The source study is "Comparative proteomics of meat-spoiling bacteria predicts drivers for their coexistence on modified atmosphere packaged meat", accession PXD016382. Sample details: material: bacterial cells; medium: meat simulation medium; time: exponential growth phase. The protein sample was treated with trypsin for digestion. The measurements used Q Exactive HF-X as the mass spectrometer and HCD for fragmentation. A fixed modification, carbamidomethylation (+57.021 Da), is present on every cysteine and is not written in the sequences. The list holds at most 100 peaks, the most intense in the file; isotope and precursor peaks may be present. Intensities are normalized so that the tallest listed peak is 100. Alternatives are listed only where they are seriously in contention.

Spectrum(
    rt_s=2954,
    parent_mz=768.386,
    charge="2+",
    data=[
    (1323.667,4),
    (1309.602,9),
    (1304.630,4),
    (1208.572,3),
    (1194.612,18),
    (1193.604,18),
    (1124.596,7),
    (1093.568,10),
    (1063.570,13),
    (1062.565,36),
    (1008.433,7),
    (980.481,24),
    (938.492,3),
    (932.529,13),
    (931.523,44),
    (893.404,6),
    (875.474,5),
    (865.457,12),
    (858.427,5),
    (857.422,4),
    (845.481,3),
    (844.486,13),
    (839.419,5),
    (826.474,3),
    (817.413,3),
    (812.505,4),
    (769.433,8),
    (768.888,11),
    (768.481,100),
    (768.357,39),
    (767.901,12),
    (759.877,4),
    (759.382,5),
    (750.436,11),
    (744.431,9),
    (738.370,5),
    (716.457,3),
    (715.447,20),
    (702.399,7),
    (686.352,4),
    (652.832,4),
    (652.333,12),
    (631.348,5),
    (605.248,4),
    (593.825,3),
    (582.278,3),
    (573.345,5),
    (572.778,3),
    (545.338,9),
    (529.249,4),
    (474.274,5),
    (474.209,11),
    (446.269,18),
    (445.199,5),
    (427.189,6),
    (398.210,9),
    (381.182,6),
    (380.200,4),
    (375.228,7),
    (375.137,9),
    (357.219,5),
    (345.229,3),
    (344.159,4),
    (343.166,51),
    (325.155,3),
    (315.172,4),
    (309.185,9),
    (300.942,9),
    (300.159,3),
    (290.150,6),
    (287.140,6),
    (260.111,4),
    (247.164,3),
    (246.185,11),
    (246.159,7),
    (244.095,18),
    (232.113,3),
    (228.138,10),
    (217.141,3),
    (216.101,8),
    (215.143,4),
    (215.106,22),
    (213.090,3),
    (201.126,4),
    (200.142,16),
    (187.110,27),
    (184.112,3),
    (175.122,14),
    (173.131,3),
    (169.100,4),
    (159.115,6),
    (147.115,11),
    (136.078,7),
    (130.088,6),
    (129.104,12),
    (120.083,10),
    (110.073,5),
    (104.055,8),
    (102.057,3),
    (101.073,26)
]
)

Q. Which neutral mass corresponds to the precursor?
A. M = (m/z − 1.00728) × 2 = 1534.757 Da.

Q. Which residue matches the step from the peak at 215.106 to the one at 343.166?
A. Measured gap 128.060 versus residue mass 128.059: a match to glutamine (Q).

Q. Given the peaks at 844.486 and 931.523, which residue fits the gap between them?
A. The step is 87.037; serine (S) has residue mass 87.032 and matches it.

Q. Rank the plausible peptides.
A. VDQMMSEGLVAEVK, very strong

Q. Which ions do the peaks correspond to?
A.
147.115	y1
246.185	y2
375.228	y3
446.269	y4
545.338	y5
715.447	y7
844.486	y8
931.523	y9
1062.565	y10
1193.604	y11
215.106	b2
343.166	b3
474.209	b4
605.248	b5
129.104	y1-18
130.088	y1-17
357.219	y3-18
826.474	y8-18
1304.630	y12-17
652.333	y12-18^2
325.155	b3-18
187.110	a2
315.172	a3
759.382	precursor-18^2
216.101	internal DQ-28
232.113	internal QM-28
244.095	internal DQ
260.111	internal QM
300.159	internal EGL
375.137	internal DQM
101.073	imm(Q)
102.057	imm(E)
104.055	imm(M)
652.832	y12-18^2 isotope
716.457	y7 isotope
759.877	precursor-18^2 isotope
932.529	y9 isotope
1063.570	y10 isotope
Further peaks fit a co-eluting peptide: DVETLDYEVEVAR [z=2] - y1 175.122, y2 246.159, y3 345.229, b4 445.199, y4 474.274, y5 573.345, y7 865.457, y8 980.481, y9 1093.568, y10 1194.612, y11 1323.667